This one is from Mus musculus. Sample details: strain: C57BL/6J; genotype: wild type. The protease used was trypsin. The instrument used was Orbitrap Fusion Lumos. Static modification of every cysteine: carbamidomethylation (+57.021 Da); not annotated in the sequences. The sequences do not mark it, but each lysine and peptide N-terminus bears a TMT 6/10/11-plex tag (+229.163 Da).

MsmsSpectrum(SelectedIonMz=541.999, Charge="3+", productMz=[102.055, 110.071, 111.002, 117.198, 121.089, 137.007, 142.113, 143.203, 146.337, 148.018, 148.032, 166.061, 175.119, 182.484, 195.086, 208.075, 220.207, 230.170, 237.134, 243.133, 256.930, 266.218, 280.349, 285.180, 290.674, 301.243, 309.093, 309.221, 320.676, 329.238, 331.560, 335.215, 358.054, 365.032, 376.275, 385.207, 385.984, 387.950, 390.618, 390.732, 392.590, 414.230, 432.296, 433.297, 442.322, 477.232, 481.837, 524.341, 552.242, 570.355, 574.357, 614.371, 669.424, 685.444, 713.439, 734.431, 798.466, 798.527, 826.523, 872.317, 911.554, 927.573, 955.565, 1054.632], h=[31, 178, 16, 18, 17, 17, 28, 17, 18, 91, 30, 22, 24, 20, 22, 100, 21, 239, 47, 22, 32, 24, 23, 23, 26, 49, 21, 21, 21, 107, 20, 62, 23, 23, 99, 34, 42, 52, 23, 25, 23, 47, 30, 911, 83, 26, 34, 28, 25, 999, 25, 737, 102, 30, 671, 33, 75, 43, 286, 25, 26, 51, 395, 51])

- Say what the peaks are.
  376.275 -> y1 +K, 433.297 -> y2 +G, 570.355 -> y3 +H, 669.424 -> y4 +V, 335.215 -> y4²⁺, 798.466 -> y5 +E, 911.554 -> y6 +I, 329.238 -> b1 +V, 442.322 -> b2 +L, 614.371 -> b4 +GD, 713.439 -> b5 +V, 826.523 -> b6 +I, 955.565 -> b7 +E, 1054.632 -> b8 +V, 390.732 -> y5-H2O²⁺, 301.243 -> a1, 685.444 -> a5, 798.527 -> a6, 927.573 -> a7, 195.086 -> int(HG), 237.134 -> int(VH), 243.133 -> int(IE), 385.207 -> int(LGDV), 102.055 -> imm E, 110.071 -> imm H, 230.170 -> whole tag

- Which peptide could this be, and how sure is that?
  VLGDVIEVHGK (0.99)

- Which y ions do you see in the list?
  y1, y2, y3, y4, y5 and y6.

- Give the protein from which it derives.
  Alpha-crystallin B chain (Cryab, P23927), residues 93 to 103.

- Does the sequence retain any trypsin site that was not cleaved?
  There are none.

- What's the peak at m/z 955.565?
  m/z 955.565 is identified as b7, representing the first 7 residues (VLGDVIE), charge 1+.